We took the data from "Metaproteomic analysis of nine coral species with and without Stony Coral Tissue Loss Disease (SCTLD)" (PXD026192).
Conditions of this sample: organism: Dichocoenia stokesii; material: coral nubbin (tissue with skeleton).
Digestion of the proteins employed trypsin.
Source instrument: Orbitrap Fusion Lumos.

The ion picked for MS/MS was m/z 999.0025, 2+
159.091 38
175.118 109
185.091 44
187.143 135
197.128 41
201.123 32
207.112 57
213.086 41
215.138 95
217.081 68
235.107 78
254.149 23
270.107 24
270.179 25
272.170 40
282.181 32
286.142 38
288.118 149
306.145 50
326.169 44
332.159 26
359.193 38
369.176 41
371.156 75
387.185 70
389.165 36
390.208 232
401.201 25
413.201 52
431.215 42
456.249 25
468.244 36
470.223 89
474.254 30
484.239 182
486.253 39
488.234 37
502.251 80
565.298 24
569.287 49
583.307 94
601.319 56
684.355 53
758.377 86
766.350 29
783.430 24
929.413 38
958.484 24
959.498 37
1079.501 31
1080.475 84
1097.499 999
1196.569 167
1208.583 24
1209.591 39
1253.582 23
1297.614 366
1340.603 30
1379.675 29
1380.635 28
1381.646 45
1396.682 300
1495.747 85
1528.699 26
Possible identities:
* TITDAVVTVPAYFNDSQR (confidence 0.99)
Mods: none; Matched intensity: 76%; Bonds covered: 11 of 17; Neutral mass: 1995.990 Da; Stretches of unproven order: T1-I2, T3-D4, P10-A11, F13-D15, S16-Q17
Peak identities:
y(1): 175.118
a(2): 187.143
b(2)-18: 197.128
int VT: 201.123
int AY-28: 207.112
b(2): 215.138
int TD: 217.081
int AY: 235.107
int TDA-18: 270.107
int AVV: 270.179
int DAV: 286.142
int TDA: 288.118
int PAY: 332.159
int TDAV: 387.185
y(3): 390.208
int ITDA: 401.201
b(4)-18: 413.201
b(4): 431.215
a(5): 474.254
b(5)-18: 484.239
b(5): 502.251
b(6)-18: 583.307
b(6): 601.319
y(6): 766.350
b(8)-18: 783.430
y(7): 929.413
y(9)-18: 1079.501
y(9)-17: 1080.475
y(9): 1097.499
y(10): 1196.569
y(11): 1297.614
y(12): 1396.682
y(13): 1495.747